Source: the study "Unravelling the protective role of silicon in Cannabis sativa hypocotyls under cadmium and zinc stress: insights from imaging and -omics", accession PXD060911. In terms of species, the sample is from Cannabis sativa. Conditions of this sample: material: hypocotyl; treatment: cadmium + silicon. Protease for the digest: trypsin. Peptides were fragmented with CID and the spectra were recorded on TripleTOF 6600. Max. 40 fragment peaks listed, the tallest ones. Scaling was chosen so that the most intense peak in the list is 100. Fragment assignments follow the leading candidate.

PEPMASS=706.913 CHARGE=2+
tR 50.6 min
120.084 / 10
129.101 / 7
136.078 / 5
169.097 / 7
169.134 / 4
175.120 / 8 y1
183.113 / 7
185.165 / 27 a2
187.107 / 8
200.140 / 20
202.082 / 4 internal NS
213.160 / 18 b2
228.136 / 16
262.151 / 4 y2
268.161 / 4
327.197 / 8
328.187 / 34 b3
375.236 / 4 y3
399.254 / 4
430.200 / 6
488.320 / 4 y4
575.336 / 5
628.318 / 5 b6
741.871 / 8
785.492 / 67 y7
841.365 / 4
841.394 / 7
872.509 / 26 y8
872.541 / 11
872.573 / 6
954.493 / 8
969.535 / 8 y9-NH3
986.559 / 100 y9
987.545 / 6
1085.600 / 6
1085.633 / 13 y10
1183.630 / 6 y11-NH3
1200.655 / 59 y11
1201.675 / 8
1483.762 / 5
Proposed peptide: LVDVNSPLSIISR
Estimated probability: 0.99
Monoisotopic mass: 1411.8035 Da
Cleavages seen: 9 of 12
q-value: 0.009
Measured neutral mass: 1411.811 Da
Order not fixed by the main ion series: L1-V2, P7-S9